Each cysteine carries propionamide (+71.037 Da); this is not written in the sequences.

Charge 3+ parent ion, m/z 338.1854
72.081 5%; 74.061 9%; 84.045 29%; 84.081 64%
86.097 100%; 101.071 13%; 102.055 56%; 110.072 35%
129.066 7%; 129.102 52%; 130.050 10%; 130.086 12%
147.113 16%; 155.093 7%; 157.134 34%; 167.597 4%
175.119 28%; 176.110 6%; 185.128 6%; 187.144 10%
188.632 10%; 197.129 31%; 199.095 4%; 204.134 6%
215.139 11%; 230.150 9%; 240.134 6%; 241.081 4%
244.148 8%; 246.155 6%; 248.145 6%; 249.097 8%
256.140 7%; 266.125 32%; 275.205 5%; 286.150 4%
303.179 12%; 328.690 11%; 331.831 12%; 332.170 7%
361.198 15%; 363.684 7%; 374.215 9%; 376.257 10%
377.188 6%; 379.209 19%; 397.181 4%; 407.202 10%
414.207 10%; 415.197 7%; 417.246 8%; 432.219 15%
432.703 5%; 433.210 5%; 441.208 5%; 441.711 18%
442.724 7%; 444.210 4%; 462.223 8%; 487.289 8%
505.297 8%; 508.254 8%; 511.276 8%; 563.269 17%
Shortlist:
#1 HQLEETKK [firm]
Modifications: none | Theoretical neutral mass: 1011.5349 Da | Error: -0.5 ppm | Matched intensity: 57% | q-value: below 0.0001 | Protein match: Oxysterol-binding protein (OSBP, E1BPW1) | Protein positions: 397-404 | Order taken from the database: H1-Q2
Labelled peaks: 74.061 y1++; 84.045 immonium E-H2O; 84.081 immonium K-NH3; 86.097 immonium L/I; 101.071 immonium Q; 102.055 immonium E; 110.072 immonium H; 129.102 y1-H2O; 130.086 y1-NH3; 147.113 y1; 188.632 y3++; 244.148 y4-H2O++; 249.097 b2-NH3; 266.125 b2; 275.205 y2; 361.198 b3-H2O; 374.215 y6++; 376.257 y3; 379.209 b3; 487.289 y4-H2O; 505.297 y4; 508.254 b4

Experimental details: Sampled organism(s): Bos taurus. The sample was digested using trypsin. Data were collected on Q Exactive HF.